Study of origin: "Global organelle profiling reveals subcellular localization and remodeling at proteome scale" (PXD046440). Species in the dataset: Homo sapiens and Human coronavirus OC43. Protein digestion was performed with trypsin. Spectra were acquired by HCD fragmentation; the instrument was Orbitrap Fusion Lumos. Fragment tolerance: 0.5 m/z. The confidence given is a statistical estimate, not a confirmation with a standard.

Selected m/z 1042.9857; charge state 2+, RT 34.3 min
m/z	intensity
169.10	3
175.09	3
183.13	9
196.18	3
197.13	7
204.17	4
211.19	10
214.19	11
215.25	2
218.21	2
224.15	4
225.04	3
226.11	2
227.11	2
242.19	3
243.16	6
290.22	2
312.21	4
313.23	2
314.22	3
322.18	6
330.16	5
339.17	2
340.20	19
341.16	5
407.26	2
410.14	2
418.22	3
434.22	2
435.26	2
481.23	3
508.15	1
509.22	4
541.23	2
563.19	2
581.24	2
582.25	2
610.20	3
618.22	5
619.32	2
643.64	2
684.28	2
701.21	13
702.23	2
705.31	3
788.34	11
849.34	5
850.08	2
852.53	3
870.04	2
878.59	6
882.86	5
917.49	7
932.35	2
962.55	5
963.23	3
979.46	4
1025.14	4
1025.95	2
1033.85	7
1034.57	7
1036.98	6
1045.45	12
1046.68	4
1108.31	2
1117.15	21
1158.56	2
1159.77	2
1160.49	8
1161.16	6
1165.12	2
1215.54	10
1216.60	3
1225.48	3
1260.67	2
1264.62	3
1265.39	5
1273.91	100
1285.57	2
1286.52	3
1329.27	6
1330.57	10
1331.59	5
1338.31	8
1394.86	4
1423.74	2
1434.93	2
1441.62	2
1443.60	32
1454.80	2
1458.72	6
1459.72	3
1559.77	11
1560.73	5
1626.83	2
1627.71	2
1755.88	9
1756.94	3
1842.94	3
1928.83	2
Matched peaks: 175.09: y1 +R, 290.22: y2 +D, 418.22: y3 +Q, 701.21: y5 +PW, 788.34: y6 +S, 917.49: y7 +E, 1045.45: y8 +Q, 1215.54: y10 +GI, 1330.57: y11 +D, 1458.72: y12 +Q, 1559.77: y13 +T, 1755.88: y15 +PV, 878.59: y15++, 1842.94: y16 +S, 243.16: b2 +QN, 330.16: b3 +S, 684.28: y5-NH3, 1441.62: y12-NH3, 312.21: b3-H2O, 410.14: b4-NH3, 509.22: b5-NH3, 610.20: b6-NH3, 852.53: b8-H2O, 702.23: y5 isotope, 1216.60: y10 isotope, 1331.59: y11 isotope, 1459.72: y12 isotope, 1560.73: y13 isotope, 1756.94: y15 isotope
Matches:
  QNSPVTQDGIQESPWQDR	0.99
Precursor error: +0.4 ppm
Share of listed intensity explained: 27%
Bonds covered: 13 of 17
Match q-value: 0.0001
Source protein: Breast cancer anti-estrogen resistance protein 3 (BCAR3, O75815)
Position in protein: 81-98
Residues the ladder does not order: Q1-N2, P4-V5, G9-I10, P14-W15